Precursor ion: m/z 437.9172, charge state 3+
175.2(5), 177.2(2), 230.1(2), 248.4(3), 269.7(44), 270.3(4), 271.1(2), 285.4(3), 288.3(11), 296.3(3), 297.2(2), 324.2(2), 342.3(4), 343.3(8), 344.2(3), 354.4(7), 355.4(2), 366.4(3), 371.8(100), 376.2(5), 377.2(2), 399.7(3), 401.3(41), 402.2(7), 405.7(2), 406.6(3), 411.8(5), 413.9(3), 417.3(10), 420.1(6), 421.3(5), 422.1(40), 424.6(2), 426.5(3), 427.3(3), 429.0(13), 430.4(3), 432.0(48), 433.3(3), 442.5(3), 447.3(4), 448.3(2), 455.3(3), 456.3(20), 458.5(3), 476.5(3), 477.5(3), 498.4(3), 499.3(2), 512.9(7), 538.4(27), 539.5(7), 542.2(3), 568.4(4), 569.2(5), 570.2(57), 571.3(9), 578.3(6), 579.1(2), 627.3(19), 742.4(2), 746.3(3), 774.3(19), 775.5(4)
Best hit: [TMT6plex]-PQDGFHLLR
Assignment confidence: almost certain
Other contenders: none
PTMs: a TMT 6/10/11-plex tag on the N-terminus
Elemental formula: C57[13C]4H95N16[15N]O15
Share of listed intensity explained: 70%
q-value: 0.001
Protein match: Uncharacterized protein (PAPYR_4640, A0ABQ8UJE6)
Taxon: Paratrimastix pyriformis
Neutral mass: 1310.730 Da
Labelled peaks:
- 175.2: y1
- 269.7: y4^2
- 288.3: y2
- 343.3: y5^2
- 371.8: y6^2
- 401.3: y3
- 402.2: y3+i
- 427.3: a2
- 429.0: y7^2
- 432.0: prec-18^3
- 455.3: b2
- 456.3: b6^2
- 538.4: y4
- 539.5: y4+i
- 570.2: b3
- 571.3: b3+i
- 627.3: b4
- 742.4: y6
- 774.3: b5

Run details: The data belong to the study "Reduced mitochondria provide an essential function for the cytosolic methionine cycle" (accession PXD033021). The sample derives from Paratrimastix pyriformis. Sample details: material: cells; tmt channels: differential centrifugation subcellular fractions (LOPIT). The proteins had been digested by trypsin. Note that the data were acquired on Orbitrap Fusion with CID fragmentation. The fragment scans are low resolution (about ±0.5 m/z).